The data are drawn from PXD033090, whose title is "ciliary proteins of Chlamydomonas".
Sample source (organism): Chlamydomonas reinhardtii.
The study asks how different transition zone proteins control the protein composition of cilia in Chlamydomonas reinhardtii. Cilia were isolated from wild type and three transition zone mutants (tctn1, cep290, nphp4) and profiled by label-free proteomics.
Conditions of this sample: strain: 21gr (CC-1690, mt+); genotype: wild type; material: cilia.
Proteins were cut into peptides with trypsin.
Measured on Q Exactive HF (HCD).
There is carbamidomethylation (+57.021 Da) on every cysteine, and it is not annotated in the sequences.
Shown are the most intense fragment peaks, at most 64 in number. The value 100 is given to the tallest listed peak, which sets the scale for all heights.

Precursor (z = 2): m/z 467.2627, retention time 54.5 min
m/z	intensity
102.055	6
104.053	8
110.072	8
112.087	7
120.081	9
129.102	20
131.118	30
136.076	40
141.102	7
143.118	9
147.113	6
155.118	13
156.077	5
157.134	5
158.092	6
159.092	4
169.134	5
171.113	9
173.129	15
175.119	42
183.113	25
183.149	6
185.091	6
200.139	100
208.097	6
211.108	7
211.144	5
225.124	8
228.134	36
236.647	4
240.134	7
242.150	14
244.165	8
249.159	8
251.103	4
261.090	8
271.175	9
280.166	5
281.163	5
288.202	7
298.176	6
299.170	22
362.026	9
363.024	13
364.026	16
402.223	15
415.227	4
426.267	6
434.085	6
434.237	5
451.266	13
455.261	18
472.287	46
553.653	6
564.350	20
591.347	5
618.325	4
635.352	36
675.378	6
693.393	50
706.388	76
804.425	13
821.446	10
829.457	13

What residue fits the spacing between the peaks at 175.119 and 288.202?
A difference of 113.083 is observed; it matches leucine or isoleucine (L/I), residue mass 113.084.

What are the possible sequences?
{"NLAYPSLR": "98%"}

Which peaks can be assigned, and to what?
imm R-17 112.09 | imm Y 136.08 | y1-17 158.09 | y1 175.12 | int PS 185.09 | a2 200.14 | b2-17 211.11 | b2 228.13 | y4^2+ 236.65 | a3 271.18 | int PSL-18 280.17 | b3-18 281.16 | y2 288.20 | int PSL 298.18 | b3 299.17 | y4-17 455.26 | y4 472.29 | y5-17 618.33 | y5 635.35 | y6 706.39